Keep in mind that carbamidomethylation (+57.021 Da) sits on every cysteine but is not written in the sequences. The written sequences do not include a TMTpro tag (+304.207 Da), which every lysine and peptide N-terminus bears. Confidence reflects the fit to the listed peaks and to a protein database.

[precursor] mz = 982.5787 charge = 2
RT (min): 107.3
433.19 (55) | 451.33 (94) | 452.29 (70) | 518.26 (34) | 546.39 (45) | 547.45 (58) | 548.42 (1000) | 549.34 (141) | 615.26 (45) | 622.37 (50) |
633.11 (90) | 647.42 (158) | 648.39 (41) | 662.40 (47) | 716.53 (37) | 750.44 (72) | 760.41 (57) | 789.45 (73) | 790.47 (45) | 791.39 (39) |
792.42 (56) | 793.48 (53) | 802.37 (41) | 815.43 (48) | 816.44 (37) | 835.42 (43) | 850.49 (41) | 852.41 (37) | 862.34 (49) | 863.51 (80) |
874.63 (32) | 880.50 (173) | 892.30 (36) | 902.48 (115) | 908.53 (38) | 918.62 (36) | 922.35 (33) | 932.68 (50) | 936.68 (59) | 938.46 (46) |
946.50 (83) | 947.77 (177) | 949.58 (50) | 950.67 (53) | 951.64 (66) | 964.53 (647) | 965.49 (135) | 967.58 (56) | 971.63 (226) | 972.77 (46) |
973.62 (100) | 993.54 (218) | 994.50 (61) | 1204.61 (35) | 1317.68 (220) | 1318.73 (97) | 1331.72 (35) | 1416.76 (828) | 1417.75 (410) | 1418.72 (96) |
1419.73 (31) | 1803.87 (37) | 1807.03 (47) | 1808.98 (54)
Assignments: 433.19 b1, 451.33 y1, 518.26 a2, 546.39 b2, 548.42 y2, 549.34 y2 iso1, 615.26 b3-H2O, 647.42 y3, 648.39 y3 iso1, 760.41 y4, 852.41 a5, 862.34 b5-H2O, 863.51 b5-NH3, 874.63 y5, 880.50 b5, 971.63 y6, 972.77 y6 iso1, 973.62 parent-H2O 2+, 993.54 b6, 994.50 b6 iso1, 1204.61 b8, 1317.68 b9, 1318.73 b9 iso1, 1331.72 y9, 1416.76 b10, 1417.75 b10 iso1
Peptide candidates:
  QLSSCLPNIVPK (secure)
Modifications: only the fixed ones
Molecular formula: C75[13C]14H152N18[15N]4O24S
Theoretical neutral mass: 1963.1422 Da
Precursor error: +0.3 ppm
Cleavages seen: 10 of 11
Source protein: Stalled ribosome sensor GCN1 (GCN1, Q92616)
Stretches of unproven order: S4-C5

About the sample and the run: The biological source of the sample is Homo sapiens. Conditions of this sample: strain: HEK293; material: streptavidin pulldown of cell lysate; extract: biotinylated proteins (BASU proximity labelling, streptavidin enrichment); mixed conditions: ZIKV sfRNA-BoxB or control RNA motif, Zika virus or mock infection. Proteins were digested with trypsin. Instrument = Q Exactive HF; fragmentation = CID. Expect fragment mass errors of up to 0.5 m/z.